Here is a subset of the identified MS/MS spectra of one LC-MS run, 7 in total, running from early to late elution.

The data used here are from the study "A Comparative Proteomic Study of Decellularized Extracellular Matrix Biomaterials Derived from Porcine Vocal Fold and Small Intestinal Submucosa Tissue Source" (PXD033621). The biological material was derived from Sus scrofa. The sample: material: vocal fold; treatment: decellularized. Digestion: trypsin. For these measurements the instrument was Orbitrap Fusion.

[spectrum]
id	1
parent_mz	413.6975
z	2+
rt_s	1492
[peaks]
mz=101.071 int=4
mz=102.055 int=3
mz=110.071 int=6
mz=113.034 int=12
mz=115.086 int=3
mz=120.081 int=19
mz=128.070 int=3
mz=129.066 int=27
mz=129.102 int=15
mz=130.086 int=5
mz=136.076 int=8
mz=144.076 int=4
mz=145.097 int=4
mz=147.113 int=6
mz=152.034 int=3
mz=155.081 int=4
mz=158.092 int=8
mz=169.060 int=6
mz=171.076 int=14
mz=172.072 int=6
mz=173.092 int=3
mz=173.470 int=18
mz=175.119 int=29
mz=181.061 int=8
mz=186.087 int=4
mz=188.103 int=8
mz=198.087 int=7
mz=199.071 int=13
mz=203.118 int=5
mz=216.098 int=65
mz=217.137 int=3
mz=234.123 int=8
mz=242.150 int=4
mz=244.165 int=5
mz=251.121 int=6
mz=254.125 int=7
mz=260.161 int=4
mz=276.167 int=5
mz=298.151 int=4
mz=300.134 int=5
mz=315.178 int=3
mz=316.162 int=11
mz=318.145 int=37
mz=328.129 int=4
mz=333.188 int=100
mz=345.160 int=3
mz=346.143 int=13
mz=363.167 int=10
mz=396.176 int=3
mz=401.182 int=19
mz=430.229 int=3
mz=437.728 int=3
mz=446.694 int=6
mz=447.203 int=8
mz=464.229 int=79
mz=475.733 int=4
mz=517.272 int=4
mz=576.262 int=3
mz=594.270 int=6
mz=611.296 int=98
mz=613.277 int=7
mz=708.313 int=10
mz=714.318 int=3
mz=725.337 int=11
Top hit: TNFMGTR
Assignment confidence: 0.99
Cleavages seen: 6 of 6
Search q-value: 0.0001
Order taken from the database: none
Interpreted peaks: {"120.081": "Imm-F", "158.092": "y1-NH3", "175.119": "y1", "188.103": "a2", "198.087": "b2-H2O", "199.071": "b2-NH3", "216.098": "b2", "276.167": "y2", "315.178": "y3-H2O", "316.162": "y3-NH3", "333.188": "y3", "346.143": "b3-NH3", "363.167": "b3", "447.203": "y4-NH3", "464.229": "y4", "594.270": "y5-NH3", "611.296": "y5", "708.313": "y6-NH3", "725.337": "y6"}

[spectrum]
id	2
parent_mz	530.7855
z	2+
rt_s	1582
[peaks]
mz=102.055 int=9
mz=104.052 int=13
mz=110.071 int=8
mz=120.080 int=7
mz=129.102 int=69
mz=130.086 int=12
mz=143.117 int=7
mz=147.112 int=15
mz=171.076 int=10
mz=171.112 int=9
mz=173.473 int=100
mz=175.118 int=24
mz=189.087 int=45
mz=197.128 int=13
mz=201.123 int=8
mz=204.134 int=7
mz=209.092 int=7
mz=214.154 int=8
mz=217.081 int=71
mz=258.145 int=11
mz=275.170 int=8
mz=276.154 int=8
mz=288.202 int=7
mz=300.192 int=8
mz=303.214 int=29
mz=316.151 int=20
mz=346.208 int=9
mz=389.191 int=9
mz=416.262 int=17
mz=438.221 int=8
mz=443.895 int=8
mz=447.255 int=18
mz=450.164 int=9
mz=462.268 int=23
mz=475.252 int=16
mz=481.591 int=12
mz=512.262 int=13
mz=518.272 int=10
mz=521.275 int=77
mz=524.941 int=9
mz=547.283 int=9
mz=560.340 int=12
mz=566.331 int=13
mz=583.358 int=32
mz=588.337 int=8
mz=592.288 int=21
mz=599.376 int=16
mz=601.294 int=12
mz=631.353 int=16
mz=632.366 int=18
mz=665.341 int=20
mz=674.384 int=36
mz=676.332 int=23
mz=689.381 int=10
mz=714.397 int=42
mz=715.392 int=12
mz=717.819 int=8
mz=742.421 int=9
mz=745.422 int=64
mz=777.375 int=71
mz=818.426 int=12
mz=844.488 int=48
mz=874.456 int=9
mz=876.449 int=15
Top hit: SEVANLTAAGK
Assignment confidence: 0.99
Cleavages seen: 9 of 10
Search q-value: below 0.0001
Order taken from the database: S1-E2
Interpreted peaks: {"102.055": "Imm-E", "129.102": "y1-H2O", "130.086": "y1-NH3", "147.112": "y1", "189.087": "a2", "204.134": "y2", "217.081": "b2", "258.145": "y3-NH3", "275.170": "y3", "316.151": "b3", "346.208": "y4", "447.255": "y5", "560.340": "y6", "674.384": "y7", "745.422": "y8", "844.488": "y9"}

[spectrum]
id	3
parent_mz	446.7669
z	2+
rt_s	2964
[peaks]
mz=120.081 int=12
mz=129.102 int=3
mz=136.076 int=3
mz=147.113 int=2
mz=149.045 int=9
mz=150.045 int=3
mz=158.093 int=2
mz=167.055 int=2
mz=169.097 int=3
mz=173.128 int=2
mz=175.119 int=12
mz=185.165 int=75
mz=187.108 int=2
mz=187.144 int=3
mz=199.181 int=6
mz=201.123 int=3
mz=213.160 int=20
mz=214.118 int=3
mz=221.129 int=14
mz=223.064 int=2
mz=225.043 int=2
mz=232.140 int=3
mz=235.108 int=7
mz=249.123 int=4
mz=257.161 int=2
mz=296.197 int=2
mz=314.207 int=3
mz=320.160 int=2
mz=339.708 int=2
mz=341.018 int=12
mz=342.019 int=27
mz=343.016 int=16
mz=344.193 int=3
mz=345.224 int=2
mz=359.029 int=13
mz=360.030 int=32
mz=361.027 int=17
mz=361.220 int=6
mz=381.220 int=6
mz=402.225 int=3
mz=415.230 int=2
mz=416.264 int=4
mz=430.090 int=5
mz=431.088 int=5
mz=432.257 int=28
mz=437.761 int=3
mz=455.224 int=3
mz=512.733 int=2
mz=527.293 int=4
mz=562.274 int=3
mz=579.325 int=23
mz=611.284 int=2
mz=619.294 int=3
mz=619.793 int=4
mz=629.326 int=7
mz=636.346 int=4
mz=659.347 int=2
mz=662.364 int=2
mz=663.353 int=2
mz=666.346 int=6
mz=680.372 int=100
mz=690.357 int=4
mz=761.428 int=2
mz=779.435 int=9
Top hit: LVTFASVR
Assignment confidence: 0.99
Cleavages seen: 6 of 7
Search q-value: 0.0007
Order taken from the database: S6-V7
Interpreted peaks: {"120.081": "Imm-F", "158.093": "y1-NH3", "169.097": "internal SV-H2O", "173.128": "internal VT-CO", "175.119": "y1", "185.165": "a2", "187.108": "internal SV", "201.123": "internal VT", "213.160": "b2", "221.129": "internal TF-CO", "249.123": "internal TF", "257.161": "y2-NH3", "296.197": "b3-H2O", "314.207": "b3", "320.160": "internal TFA", "344.193": "y3-NH3", "361.220": "y3", "381.220": "y7-H2O++", "415.230": "y4-NH3", "432.257": "y4", "437.761": "precursor-H2O++", "579.325": "y5", "662.364": "y6-H2O", "663.353": "y6-NH3", "680.372": "y6", "761.428": "y7-H2O", "779.435": "y7"}

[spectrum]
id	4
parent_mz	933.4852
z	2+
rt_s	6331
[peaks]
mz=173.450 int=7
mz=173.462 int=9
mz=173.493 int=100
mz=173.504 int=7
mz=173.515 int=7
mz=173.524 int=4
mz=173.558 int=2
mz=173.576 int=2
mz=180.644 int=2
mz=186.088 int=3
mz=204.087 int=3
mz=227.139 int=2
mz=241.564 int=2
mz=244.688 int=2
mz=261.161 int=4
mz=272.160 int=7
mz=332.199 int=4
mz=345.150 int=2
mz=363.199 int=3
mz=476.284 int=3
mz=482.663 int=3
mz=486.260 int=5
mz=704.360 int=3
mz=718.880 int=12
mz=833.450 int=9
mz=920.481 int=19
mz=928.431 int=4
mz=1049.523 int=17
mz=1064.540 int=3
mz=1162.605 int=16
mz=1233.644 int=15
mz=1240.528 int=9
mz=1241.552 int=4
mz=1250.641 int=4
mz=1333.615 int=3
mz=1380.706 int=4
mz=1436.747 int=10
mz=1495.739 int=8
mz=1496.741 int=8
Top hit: TGLVDFALESGGGSVLSTR
Assignment confidence: 0.99
Cleavages seen: 10 of 18
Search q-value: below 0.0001
Order taken from the database: T1-L3, G11-V15, S17-R19
Interpreted peaks: {"272.160": "b3", "332.199": "internal FAL", "363.199": "y3", "476.284": "y4", "486.260": "b5", "704.360": "b7", "833.450": "y9", "920.481": "y10", "1049.523": "y11", "1162.605": "y12", "1233.644": "y13", "1380.706": "y14", "1495.739": "y15", "1496.741": "y15 13C"}

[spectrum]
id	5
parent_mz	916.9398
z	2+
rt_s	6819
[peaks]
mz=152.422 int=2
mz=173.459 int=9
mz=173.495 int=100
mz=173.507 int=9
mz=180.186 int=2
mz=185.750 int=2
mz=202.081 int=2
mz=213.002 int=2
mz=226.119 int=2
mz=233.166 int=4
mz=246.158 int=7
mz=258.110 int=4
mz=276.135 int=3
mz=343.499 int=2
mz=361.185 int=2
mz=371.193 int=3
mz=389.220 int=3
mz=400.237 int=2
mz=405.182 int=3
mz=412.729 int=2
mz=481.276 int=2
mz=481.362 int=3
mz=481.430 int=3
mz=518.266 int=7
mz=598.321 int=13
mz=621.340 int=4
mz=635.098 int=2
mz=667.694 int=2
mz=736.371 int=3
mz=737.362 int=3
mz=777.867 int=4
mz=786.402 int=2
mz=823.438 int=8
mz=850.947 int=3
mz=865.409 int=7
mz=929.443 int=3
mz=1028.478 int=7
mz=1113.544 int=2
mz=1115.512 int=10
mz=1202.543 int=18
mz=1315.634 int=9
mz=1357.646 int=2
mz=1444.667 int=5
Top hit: IFQELSSYEDFLDAR
Assignment confidence: 0.99
Cleavages seen: 10 of 14
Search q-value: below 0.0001
Order taken from the database: I1-Q3, F11-L12, A14-R15
Interpreted peaks: {"233.166": "a2", "246.158": "y2", "361.185": "y3", "371.193": "internal QEL", "389.220": "b3", "405.182": "internal FQE", "518.266": "b4", "621.340": "y5", "736.371": "y6", "777.867": "y13-H2O++", "865.409": "y7", "1028.478": "y8", "1115.512": "y9", "1202.543": "y10", "1315.634": "y11", "1444.667": "y12"}

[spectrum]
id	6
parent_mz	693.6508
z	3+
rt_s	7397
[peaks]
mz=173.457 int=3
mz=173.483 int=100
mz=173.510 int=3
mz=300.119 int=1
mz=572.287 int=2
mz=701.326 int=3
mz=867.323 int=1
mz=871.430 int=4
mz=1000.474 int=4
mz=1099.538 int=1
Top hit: STEYPC[+58.0055]AGLVEGLEYSFR
Assignment confidence: 0.90
Cleavages seen: 6 of 17
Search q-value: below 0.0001
Order taken from the database: S1-G8, G12-L13, Y15-R18
Interpreted peaks: {"300.119": "b3-H2O", "572.287": "y4", "701.326": "y5", "867.323": "b8", "871.430": "y7", "1000.474": "y8", "1099.538": "y9"}

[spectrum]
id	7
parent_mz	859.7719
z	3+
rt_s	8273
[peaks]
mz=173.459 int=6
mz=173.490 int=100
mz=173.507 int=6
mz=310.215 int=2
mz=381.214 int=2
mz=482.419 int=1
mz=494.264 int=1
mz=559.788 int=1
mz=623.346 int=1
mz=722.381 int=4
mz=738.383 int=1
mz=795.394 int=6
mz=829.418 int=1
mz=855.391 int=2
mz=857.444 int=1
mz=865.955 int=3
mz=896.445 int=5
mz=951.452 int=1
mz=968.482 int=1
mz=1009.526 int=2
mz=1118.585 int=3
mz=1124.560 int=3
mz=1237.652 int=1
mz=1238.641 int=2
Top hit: LTLVC[+58.0055]STAPGPLELDLTGDLESFK
Assignment confidence: 0.90
Cleavages seen: 9 of 23
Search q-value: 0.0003
Order taken from the database: L1-A8, P9-E13, L20-E21, S22-K24
Interpreted peaks: {"310.215": "b3-H2O", "381.214": "y3", "623.346": "y5", "738.383": "y6", "795.394": "y7", "829.418": "b8-H2O", "857.444": "y16-NH3++", "865.955": "y16++", "896.445": "y8", "1009.526": "y9", "1124.560": "y10", "1237.652": "y11"}